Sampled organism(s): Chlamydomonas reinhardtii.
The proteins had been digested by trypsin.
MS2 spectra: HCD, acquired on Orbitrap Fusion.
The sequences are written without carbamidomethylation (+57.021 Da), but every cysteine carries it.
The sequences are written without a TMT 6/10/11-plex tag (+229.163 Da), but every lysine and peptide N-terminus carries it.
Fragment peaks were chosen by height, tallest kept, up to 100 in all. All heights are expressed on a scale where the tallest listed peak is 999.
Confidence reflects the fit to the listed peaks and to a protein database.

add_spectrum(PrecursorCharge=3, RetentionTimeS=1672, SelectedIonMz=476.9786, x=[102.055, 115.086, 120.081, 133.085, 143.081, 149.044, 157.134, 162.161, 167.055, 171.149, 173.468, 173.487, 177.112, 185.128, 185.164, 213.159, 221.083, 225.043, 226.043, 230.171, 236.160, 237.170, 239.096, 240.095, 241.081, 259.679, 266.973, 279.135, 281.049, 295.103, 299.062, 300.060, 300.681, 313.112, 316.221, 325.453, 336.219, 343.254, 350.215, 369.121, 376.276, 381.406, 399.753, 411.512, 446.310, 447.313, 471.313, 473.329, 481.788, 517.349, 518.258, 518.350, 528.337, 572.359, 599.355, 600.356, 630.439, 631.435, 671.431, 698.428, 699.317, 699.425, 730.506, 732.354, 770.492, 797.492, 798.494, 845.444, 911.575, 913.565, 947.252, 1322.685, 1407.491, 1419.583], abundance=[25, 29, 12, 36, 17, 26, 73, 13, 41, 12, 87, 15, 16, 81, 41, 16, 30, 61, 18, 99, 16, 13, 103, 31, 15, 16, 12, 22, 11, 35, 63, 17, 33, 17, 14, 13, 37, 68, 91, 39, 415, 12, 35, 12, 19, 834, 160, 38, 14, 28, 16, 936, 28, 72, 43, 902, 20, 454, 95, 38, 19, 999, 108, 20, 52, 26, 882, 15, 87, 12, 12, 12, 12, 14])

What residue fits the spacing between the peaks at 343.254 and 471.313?
The distance between the peaks is 128.059, which fits the residue mass of glutamine (Q), 128.059.

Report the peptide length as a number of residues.
The peptide is 9 residues long.

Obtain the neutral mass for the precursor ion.
1427.914 Da, where the mass equals 3 times (m/z − 1.00728).

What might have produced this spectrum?
LQEVVLAAK (confidence 0.99)

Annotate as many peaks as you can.
immonium E (102.055) | int. AA-CO (115.086) | int. AA (143.081) | int. LA-CO (157.134) | int. LA (185.128) | int. VL-CO (185.164) | int. VL (213.159) | whole tag (230.171) | y3++ (259.679) | y4++ (316.221) | b1 (343.254) | y1 (376.276) | y2 (447.313) | b2 (471.313) | y3 (518.350) | a3 (572.359) | b3 (600.356) | y4 (631.435) | a4 (671.431) | b4 (699.425) | y5 (730.506) | b5 (798.494) | b6 (911.575)

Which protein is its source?
Pyrrolo-quinoline quinone repeat domain-containing protein (CHLRE_01g017900v5, A0A2K3E5W3), residues 1033 to 1041; number of other genes with the same peptide: 2.